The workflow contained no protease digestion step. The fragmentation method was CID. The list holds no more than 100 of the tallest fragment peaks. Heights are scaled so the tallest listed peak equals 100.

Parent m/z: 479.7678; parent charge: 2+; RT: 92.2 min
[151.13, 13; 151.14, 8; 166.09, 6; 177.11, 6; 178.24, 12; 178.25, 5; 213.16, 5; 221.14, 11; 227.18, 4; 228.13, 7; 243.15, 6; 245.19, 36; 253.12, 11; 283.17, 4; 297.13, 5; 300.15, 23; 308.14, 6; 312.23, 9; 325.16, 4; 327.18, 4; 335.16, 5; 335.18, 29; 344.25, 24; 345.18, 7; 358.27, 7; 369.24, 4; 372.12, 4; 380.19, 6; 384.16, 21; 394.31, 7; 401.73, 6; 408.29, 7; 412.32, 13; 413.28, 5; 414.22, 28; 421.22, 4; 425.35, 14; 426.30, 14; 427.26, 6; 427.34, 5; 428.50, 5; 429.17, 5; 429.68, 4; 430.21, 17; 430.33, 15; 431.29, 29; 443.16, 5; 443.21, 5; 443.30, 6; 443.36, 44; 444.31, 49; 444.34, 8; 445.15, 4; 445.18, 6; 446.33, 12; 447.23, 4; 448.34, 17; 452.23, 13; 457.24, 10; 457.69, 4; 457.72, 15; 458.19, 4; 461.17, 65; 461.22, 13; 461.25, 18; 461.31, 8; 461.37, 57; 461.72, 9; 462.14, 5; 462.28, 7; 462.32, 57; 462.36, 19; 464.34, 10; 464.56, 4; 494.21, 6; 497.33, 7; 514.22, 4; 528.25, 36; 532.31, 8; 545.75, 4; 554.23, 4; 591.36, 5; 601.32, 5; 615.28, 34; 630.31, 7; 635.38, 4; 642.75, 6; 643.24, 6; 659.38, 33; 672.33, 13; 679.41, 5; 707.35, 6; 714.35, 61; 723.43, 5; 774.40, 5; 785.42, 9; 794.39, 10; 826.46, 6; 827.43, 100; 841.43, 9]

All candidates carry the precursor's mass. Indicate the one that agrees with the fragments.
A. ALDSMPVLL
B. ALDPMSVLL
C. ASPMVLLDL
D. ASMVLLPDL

Answer: B (ALDPMSVLL). b and y ions matched in the spectrum: 8 for A, 10 for B, 1 for C and 1 for D.

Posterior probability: 99%
Fragment matches: y2 = 245.19; y3 = 344.25; y4 = 431.29; y6 = 659.38; y7 = 774.40; b3 = 300.15; b5 = 528.25; b6 = 615.28; b7 = 714.35; b8 = 827.43; y2-H2O = 227.18; y4-H2O = 413.28